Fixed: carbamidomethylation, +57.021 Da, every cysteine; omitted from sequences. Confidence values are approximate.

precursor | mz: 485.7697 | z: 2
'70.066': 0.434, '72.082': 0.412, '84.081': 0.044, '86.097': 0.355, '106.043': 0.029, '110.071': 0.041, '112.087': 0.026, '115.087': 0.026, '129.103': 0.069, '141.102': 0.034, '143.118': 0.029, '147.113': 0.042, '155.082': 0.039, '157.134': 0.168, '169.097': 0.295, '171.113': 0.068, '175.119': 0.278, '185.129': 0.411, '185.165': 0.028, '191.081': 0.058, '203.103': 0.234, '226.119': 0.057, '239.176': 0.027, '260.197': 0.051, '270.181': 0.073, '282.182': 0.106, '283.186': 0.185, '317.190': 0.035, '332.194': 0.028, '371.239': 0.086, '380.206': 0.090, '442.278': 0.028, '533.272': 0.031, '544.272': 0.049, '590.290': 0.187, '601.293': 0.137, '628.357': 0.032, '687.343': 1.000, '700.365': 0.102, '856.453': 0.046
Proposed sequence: ALVPGATADR
Estimated probability: 0.99
Lower-ranked matches: none found
Bond coverage: 5 of 9
Precursor neutral mass: 969.525 Da
Order not fixed by the main ion series: A1-L2, A6-D9
Peak identities:
ion	m/z
y1	175.12
y5	533.27
y6	590.29
y7	687.34
b2	185.13
a2	157.13
int(PG)	155.08
int(PGA)	226.12
imm(P)	70.07
imm(V)	72.08
imm(L/I)	86.10
imm(R-NH3)	112.09

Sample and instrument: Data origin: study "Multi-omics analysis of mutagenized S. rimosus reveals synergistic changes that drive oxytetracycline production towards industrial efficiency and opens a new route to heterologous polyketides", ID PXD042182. Source organism: Streptomyces rimosus subsp. rimosus. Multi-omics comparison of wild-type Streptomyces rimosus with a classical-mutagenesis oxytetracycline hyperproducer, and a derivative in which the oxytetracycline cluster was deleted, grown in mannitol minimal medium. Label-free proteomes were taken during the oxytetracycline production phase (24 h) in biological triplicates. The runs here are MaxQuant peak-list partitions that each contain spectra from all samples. Sample details: material: cells. Cleavage enzyme: trypsin. Tandem mass spectra were obtained on Q Exactive HF. Peaks come from MaxQuant's processed lists, in which most multiply charged fragments are given as 1+.